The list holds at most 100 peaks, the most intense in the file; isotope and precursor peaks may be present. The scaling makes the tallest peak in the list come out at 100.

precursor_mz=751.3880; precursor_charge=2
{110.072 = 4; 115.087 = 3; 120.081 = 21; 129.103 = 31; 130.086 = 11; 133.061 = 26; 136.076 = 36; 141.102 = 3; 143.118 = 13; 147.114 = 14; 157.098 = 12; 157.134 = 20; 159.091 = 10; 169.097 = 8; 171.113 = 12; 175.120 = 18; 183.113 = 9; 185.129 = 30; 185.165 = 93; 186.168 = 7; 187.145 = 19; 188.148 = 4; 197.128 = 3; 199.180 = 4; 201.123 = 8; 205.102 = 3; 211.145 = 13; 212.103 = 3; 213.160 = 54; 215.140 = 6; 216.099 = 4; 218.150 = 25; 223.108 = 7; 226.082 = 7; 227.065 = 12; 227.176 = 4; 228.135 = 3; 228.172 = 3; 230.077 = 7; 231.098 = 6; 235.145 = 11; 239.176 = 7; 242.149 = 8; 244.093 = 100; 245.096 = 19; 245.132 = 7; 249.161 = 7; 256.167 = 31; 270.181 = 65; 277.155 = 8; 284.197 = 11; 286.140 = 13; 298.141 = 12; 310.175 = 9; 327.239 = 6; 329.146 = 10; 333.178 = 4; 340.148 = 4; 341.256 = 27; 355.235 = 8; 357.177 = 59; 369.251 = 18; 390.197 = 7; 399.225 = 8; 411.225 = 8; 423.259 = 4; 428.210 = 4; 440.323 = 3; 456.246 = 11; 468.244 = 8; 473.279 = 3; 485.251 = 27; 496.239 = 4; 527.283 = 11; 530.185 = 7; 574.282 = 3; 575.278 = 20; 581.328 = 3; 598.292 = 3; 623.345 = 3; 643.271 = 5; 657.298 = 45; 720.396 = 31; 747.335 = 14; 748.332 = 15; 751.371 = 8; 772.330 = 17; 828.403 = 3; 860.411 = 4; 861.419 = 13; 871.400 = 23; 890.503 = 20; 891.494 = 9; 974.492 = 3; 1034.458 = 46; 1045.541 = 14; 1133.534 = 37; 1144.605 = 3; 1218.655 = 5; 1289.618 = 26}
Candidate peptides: {"IVGVVYVDGDFYR": 0.99}
Modifications: none
Chemical formula: C71H104N16O20
Bonds covered: 9 of 12
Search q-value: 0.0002
Protein: N-acetyltransferase domain-containing protein (SMACR_08486, A0A8S9A124)
Location: 118-130
Observed mass: 1500.761 Da
Order taken from the database: I1-V2, G9-D10, F11-Y12
Matched peaks: y_1 +R = 175.120, y_3 +FY = 485.251, y_5 +GD = 657.298, y_6 +D = 772.330, y_7 +V = 871.400, y_8 +Y = 1034.458, y_9 +V = 1133.534, y_11 +GV = 1289.618, b_2 +IV = 213.160, b_3 +G = 270.181, b_4 +V = 369.251, a_2 = 185.165, a_4 = 341.256, internal VGV = 256.167, internal VGVV = 355.235, imm(F) = 120.081, imm(Y) = 136.076, a_2 13C = 186.168

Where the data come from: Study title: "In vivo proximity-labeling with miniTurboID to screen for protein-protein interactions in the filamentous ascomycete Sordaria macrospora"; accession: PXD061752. Origin (species): Sordaria macrospora. The sample: material: mycelium, biotin affinity-enriched proteins; medium: Biomalt maize medium. The peptides result from digestion with trypsin. Recorded on Q Exactive HF. Processing: isotope clusters collapsed and converted to charge 1; other peaks left as measured.